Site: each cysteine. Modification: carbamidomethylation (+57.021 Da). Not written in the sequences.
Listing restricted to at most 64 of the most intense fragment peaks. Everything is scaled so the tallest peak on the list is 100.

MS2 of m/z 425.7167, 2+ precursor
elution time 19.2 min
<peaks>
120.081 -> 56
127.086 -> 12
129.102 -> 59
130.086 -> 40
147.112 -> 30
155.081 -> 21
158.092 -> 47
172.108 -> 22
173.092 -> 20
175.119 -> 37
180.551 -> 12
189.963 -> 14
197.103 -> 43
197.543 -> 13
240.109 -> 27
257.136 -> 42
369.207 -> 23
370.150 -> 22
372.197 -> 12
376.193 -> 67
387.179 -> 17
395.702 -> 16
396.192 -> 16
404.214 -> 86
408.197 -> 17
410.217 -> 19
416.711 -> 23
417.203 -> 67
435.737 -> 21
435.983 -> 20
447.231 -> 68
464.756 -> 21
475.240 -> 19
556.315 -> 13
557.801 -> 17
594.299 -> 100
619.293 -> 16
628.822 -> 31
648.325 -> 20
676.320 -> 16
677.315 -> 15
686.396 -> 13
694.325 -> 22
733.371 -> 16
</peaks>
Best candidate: [+43.0058]-GRFAGSGR
Probability correct: 0.90
PTMs: carbamylation on the N-terminus; Calculated mass: 849.4205 Da; Precursor error: -2.0 ppm; Matched intensity: 49%; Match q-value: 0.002; Protein: Ankyrin repeat domain-containing protein 17 isoform X1 (LOC113496677, A0A7E5VUF2); Species: Trichoplusia ni; Stretches of unproven order: G1-R2, G5-S6
Explained peaks:
  120.081 F immonium
  158.092 y(1)-NH3
  175.119 y(1)
  240.109 b(2)-NH3
  257.136 b(2)
  376.193 y(4)
  387.179 b(3)-NH3
  416.711 precursor-H2O++
  417.203 precursor-NH3++
  447.231 y(5)
  475.240 b(4)
  594.299 y(6)
  619.293 b(6)
  648.325 a(7)
  676.320 b(7)
  733.371 y(7)-NH3

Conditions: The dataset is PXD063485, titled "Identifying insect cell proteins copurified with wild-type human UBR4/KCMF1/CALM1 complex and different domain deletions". organism=Trichoplusia ni. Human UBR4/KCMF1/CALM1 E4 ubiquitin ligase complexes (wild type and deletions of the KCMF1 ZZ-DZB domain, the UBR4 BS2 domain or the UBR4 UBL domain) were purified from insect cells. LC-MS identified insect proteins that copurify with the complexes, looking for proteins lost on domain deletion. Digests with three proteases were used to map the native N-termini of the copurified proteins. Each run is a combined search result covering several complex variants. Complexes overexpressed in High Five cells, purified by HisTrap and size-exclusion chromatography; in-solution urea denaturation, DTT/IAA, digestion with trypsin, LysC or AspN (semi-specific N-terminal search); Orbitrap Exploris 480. Proteolysis: trypsin. The spectra come from Orbitrap Exploris 480, and fragmentation was by HCD.